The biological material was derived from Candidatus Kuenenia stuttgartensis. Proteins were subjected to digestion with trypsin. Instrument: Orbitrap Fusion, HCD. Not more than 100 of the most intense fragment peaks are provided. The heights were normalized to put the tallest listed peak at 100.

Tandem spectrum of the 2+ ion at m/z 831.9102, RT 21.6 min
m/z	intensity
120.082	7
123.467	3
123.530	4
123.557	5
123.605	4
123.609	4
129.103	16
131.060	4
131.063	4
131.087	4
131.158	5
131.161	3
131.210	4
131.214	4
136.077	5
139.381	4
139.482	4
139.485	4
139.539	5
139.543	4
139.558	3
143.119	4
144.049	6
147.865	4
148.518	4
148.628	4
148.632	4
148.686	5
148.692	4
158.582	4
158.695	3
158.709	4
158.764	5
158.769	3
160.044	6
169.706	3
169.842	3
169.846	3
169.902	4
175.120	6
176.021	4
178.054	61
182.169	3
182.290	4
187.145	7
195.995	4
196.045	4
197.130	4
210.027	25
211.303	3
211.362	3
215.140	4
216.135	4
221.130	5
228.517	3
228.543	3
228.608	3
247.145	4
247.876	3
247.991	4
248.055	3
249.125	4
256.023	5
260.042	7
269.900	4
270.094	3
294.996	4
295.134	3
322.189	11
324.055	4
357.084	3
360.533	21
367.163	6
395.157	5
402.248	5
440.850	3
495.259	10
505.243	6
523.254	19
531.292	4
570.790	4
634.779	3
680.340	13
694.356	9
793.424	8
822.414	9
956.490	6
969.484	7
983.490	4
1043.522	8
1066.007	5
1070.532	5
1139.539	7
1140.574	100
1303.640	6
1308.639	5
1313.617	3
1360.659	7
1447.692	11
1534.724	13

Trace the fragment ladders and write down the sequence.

Precursor m/z 831.9102 at 2+ works out to 1661.806 Da neutral mass.

y ions in order from the C-terminus, measured from water plus a proton (19.018):
y1 175.120: +156.102 = R
y2 322.189: +147.069 = F
y? 680.340: +358.151 = residues left unassigned
y? 793.424: +113.084 = L/I
y? 956.490: +163.066 = Y
y? 1043.522: +87.032 = S
y? 1140.574: +97.052 = P
y? 1303.640: +163.066 = Y
y? 1360.659: +57.019 = G
y? 1447.692: +87.033 = S
y? 1534.724: +87.032 = S
End of the y ladder to MH+: 128.09 = K

b ions, from the N-terminus, starting at a proton (1.007):
b2 216.135: +215.128 = possibly K + S (order not shown)
b? 523.254: +307.119 = possibly C(+57.02) + F (order not shown)
b? 983.490: +460.236 = residues left unassigned

From these steps alone: KSSGYPSYL[358.151]FR. L = Leu or Ile.

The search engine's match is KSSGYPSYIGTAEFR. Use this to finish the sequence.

GTAE accounts for the 358.151 gap (calc. 358.149).
The peptide's calculated mass is 1661.805 Da.

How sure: near certain, 99%
Ions assigned: 175.120 -> y1; 322.189 -> y2; 680.340 -> y6; 793.424 -> y7; 956.490 -> y8; 1043.522 -> y9; 1140.574 -> y10; 570.790 -> y10(2+); 1303.640 -> y11; 1360.659 -> y12; 1447.692 -> y13; 1534.724 -> y14; 216.135 -> b2; 523.254 -> b5; 983.490 -> b9; 505.243 -> b5-18; 495.259 -> a5; 395.157 -> int SSGY; 120.082 -> imm(F); 136.077 -> imm(Y)